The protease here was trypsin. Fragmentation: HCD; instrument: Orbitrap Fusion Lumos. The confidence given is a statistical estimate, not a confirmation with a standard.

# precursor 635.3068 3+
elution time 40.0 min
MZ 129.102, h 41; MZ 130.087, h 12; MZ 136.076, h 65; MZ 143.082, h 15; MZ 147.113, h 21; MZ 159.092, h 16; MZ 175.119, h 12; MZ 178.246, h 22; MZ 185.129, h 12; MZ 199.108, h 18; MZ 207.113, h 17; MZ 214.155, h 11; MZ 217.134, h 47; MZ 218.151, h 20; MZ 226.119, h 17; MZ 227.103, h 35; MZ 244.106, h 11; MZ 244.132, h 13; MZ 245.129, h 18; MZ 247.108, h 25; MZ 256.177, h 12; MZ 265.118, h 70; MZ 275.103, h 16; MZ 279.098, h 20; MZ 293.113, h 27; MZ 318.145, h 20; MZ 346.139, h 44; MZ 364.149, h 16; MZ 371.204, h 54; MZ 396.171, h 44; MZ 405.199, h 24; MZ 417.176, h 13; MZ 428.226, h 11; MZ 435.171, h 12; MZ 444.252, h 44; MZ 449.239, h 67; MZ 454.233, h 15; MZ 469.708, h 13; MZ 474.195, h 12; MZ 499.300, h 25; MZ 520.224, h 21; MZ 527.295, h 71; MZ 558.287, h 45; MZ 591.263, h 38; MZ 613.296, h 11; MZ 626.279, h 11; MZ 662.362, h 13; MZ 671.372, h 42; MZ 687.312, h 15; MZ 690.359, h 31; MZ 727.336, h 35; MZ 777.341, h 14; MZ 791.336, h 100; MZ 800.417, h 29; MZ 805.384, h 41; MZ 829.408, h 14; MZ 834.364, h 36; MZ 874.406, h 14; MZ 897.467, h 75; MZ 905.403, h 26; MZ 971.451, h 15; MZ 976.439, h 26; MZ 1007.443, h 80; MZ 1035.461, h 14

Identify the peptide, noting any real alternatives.
RVDGVYDSDPEINPEAK, confident, 99%

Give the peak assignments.
129.102,y(1)-H2O
130.087,y(1)-NH3
136.076,immonium Y
147.113,y(1)
199.108,int PE-CO
218.151,y(2)
227.103,int PE
256.177,b(2)
279.098,int YD
371.204,b(3)
428.226,b(4)
449.239,y(8)^2
454.233,int PEIN
499.300,a(5)
527.295,b(5)
558.287,y(5)
662.362,a(6)
671.372,y(6)
690.359,b(6)
800.417,y(7)
805.384,b(7)
874.406,y(16)^2
897.467,y(8)
1007.443,b(9)
Likely co-fragmented peptide: EYAAGWADKEE (2+), giving b(2) 293.113, b(3) 364.149, y(3) 405.199, y(4) 520.224, y(5) 591.263, y(6) 777.341, y(7) 834.364, y(8) 905.403, y(9) 976.439